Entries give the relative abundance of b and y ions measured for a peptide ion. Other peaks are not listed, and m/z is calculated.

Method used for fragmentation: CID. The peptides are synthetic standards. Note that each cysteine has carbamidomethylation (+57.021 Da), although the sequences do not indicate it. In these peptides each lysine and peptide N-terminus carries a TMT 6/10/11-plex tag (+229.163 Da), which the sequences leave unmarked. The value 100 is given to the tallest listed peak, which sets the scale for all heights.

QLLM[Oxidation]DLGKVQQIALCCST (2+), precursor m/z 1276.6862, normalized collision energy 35
358.229	3	b1
367.128	1	y3
471.313	17	b2
527.159	8	y4
584.397	20	b3
640.243	4	y5
711.280	12	y6
731.432	8	b4
736.949	7	b9²⁺
768.907	16	y11²⁺
797.418	2	y12²⁺
800.978	17	b10²⁺
824.364	13	y7
846.459	48	b5
853.960	2	y13²⁺
865.008	54	b11²⁺
911.474	8	y14²⁺
921.550	100	b12²⁺
952.423	14	y8
957.068	98	b13²⁺
959.543	15	b6
984.991	3	y15²⁺
1013.610	80	b14²⁺
1016.565	15	b7
1041.533	2	y16²⁺
1080.481	10	y9
1093.626	28	b15²⁺
1098.075	2	y17²⁺
1173.641	26	b16²⁺
1179.550	8	y10
1217.157	28	b17²⁺
1373.823	20	b8
1472.891	30	b9
1536.807	20	y11
1593.829	21	y12
1600.950	14	b10
1706.913	50	y13
1729.008	11	b11
1821.940	11	y14
1842.092	14	b12
1913.129	5	b13
1968.975	4	y15

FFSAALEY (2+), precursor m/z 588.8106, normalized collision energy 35
182.081	6	y1
311.124	16	y2
377.239	14	b1
424.208	12	y3
495.245	6	y4
524.307	6	b2
566.282	100	y5
611.339	4	b3
682.376	10	b4
753.413	42	b5
800.383	4	y7
866.497	52	b6
995.540	24	b7

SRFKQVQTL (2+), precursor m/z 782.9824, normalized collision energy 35
473.303	6	b2
489.318	5	b4²⁺
553.348	23	b5²⁺
602.882	35	b6²⁺
620.372	2	b3
624.885	2	y8²⁺
666.911	100	b7²⁺
717.435	53	b8²⁺
945.593	4	y6
977.630	2	b4
1092.661	5	y7
1105.688	3	b5
1204.757	7	b6
1248.763	1	y8
1332.815	2	b7

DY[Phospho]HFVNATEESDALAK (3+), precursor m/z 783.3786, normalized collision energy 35
345.197	2	b1
376.276	34	y1
436.681	2	b4²⁺
447.313	53	y2
486.215	4	b5²⁺
543.236	9	b6²⁺
560.397	28	y3
578.755	8	b7²⁺
588.227	2	b2
596.817	1	y9²⁺
629.279	4	b8²⁺
631.434	17	y4
632.335	7	y10²⁺
689.357	3	y11²⁺
693.800	10	b9²⁺
725.286	5	b3
738.891	4	y12²⁺
746.461	13	y5
758.321	32	b10²⁺
801.837	6	b11²⁺
812.425	1	y13²⁺
833.493	11	y6
859.351	49	b12²⁺
872.354	3	b4
880.954	2	y14²⁺
894.869	100	b13²⁺
951.411	92	b14²⁺
962.536	9	y7
971.423	6	b5
986.930	71	b15²⁺
1002.469	4	y15²⁺
1085.465	2	b6
1091.578	4	y8
1156.503	2	b7
1192.626	4	y9
1263.663	1	y10